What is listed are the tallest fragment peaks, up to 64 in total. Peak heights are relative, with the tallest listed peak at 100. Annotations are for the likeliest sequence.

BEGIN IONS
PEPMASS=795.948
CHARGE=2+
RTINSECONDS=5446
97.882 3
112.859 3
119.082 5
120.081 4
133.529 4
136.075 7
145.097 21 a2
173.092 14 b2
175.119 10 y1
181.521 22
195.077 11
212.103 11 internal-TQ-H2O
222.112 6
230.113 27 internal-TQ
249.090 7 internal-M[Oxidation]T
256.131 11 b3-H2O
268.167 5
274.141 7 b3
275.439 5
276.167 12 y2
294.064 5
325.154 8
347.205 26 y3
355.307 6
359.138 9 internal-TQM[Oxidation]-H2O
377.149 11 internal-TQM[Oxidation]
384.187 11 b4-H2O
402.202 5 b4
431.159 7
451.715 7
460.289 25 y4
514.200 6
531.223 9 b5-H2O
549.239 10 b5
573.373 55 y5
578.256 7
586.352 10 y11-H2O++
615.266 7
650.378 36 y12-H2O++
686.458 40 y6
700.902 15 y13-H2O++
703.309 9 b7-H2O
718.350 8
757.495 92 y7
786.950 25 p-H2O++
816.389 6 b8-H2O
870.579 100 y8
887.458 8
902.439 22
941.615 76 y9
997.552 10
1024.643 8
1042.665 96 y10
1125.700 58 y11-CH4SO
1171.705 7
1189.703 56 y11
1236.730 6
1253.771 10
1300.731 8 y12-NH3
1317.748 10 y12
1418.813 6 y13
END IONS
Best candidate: TATQM[Oxidation]TALAILLATR
Match probability: 99%
Mods: oxidation on M5 | Monoisotopic mass: 1589.8811 Da | Backbone bonds with an ion: 13 of 14 | Order not fixed by the main ion series: T1-A2

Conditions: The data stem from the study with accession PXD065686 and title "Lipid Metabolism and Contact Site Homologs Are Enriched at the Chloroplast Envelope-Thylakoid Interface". The specimen is from Lathyrus oleraceus. For digestion, trypsin was used. Spectrometer: Orbitrap Eclipse.